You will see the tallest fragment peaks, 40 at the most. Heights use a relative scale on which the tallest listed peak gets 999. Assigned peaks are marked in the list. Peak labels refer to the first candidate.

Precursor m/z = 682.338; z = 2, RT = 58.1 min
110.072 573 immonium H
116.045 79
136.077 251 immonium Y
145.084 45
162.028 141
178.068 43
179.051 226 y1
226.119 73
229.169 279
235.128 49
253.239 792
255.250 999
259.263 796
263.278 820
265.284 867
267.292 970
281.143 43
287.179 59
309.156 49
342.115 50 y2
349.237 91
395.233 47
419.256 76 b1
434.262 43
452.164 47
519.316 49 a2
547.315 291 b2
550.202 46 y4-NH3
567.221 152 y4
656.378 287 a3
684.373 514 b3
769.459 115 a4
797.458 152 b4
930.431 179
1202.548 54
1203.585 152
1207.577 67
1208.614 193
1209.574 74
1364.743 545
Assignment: (tmtpro)-NQHIPQYC(cam) (99%)
Mods: a TMTpro tag on the N-terminus and carbamidomethylation on C8; Molecular formula: C53[13C]7H91N15[15N]2O17S; Monoisotopic mass: 1362.6675 Da; Bonds covered: 6 of 7; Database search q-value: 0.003; Taxon: Cricetulus griseus; Observed mass: 1362.661 Da; Order not shown by the fragments: P5-Q6

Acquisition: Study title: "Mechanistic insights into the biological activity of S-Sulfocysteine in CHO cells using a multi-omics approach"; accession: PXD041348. Species: Cricetulus griseus. Experimental condition: run type: fraction series; strain: CHO-K1 GS; material: cells; extract: tryptic peptides, high pH reversed-phase fraction; fraction: fraction 2. Digestion: trypsin. Note that the instrument was timsTOF Pro.